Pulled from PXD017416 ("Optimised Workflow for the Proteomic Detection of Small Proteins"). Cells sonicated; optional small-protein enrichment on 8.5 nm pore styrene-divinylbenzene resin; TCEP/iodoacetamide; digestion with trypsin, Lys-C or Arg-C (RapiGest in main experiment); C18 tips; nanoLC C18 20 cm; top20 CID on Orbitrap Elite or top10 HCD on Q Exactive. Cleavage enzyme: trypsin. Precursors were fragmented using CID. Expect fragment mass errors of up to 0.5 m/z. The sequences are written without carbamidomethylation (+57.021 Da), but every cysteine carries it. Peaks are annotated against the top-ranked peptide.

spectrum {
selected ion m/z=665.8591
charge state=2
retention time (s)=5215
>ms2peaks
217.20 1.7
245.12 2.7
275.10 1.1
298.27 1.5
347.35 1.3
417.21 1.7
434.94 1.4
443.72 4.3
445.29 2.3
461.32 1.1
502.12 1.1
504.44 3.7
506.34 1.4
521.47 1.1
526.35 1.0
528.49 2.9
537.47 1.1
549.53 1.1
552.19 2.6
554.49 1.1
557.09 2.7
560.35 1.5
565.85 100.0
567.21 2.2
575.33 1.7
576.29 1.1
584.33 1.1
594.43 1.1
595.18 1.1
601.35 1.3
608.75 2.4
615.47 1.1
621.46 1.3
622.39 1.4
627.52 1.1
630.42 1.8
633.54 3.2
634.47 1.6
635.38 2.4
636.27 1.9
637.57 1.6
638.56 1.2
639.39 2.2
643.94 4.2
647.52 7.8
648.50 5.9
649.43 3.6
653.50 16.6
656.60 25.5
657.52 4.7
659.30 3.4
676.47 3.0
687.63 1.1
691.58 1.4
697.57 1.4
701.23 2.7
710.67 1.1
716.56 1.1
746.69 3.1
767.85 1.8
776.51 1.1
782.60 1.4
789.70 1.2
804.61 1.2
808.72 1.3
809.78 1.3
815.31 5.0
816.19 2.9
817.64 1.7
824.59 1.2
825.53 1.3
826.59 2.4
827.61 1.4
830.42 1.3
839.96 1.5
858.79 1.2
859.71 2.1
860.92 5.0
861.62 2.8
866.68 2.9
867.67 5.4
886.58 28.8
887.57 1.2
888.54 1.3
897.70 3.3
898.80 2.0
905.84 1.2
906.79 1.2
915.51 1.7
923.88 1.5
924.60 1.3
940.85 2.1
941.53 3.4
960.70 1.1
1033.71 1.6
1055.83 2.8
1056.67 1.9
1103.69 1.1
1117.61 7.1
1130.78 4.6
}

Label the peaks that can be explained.
565.85  y10^2
886.58  y8
656.60  p-H2O^2
1130.78  y10
941.53  b9
676.47  y6
445.29  b4
887.57  y8 iso1

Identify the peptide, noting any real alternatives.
{"SLPFPLTNAQSR": 0.99}

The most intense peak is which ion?
The peak at m/z 565.85 is the ion y10^2, which here means the last 10 residues (PFPLTNAQSR), charge 2+.

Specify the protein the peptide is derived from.
ATP-dependent DNA helicase RecG (recG, O34942), residues 252 to 263.

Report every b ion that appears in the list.
b4 and b9.

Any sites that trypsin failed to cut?
No missed cleavages.